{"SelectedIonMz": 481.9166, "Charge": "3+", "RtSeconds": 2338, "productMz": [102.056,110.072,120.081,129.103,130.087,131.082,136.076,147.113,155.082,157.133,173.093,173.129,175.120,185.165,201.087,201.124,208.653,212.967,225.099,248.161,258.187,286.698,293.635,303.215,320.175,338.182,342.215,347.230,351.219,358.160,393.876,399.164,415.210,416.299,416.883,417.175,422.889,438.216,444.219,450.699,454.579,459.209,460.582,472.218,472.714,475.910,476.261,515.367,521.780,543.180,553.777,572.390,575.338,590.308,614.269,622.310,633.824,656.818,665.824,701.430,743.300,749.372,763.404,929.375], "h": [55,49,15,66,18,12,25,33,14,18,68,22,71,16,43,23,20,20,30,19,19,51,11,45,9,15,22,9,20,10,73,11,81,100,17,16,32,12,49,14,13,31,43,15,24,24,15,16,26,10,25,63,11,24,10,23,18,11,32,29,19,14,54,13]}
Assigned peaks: y3 at 416.299 | y10(3+) at 415.210 | y1 at 175.120 | y5 at 572.390 | imm(E) at 102.056 | y5(2+) at 286.698 | y11(3+) at 444.219 | imm(H) at 110.072 | y2 at 303.215 | precursor-CH4SO(3+) at 460.582 | y11(2+) at 665.824 | internal SH at 225.099 | y6 at 701.430 | y9-CH4SO(2+) at 521.780 | y9(2+) at 553.777 | precursor-H2O(3+) at 475.910 | y10-CH4SO(2+) at 590.308 | b2 at 201.124 | y10(2+) at 622.310 | a2 at 173.129 | y6-H2O(2+) at 342.215 | y3(2+) at 208.653 | y6(2+) at 351.219 | b6 at 743.300 | y4(2+) at 258.187 | y11-CH4SO(2+) at 633.824 | y4 at 515.367 | b3 at 338.182 | b8 at 929.375 | y11-H2O(2+) at 656.818 | b3-H2O at 320.175
Peptide: LSHM(ox)EEEGVIKR
Match probability: 99%
Explained intensity: 58%
Backbone bonds with an ion: 9 of 11
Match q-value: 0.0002
Protein match: Phosphoenolpyruvate carboxykinase, cytosolic [GTP] (PCK1, Q8HYZ4)
Organism: Bos taurus
Cleavage: one end was not made by the enzyme
Order not shown by the fragments: M4-E6

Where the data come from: Sample: Bos taurus. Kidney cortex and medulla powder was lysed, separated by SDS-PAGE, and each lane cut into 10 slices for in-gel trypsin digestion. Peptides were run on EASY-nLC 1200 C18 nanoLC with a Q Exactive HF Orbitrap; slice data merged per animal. Recorded for this sample: strain: German Holstein; material: kidney cortex and medulla; medium: total mixed ration, 15% crude protein. enzyme=trypsin. Mass spectrometer used: Q Exactive HF.